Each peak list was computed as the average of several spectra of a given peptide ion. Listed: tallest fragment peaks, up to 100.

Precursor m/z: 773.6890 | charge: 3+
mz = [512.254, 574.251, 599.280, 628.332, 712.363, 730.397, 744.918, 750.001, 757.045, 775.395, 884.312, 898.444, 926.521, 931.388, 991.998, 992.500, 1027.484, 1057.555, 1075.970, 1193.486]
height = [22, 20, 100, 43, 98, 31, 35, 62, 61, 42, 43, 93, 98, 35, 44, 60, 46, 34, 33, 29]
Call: APSSSDASLDFDVEWISEHAR
Conf.: probable, 90%
Mods: none; Molecular formula: C100H147N27O37; Bond coverage: 9 of 20; Order not shown by the fragments: S3-D10, F11-D12, E18-R21
Assignments: 512.25 -> y4; 599.28 -> y5; 712.36 -> y6; 750.00 -> y20 3+; 898.44 -> y7; 931.39 -> b10; 1027.48 -> y8; 1075.97 -> y19 2+; 1193.49 -> b12

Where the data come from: This sample is of Zea mays origin. Fragment ions were generated by CID.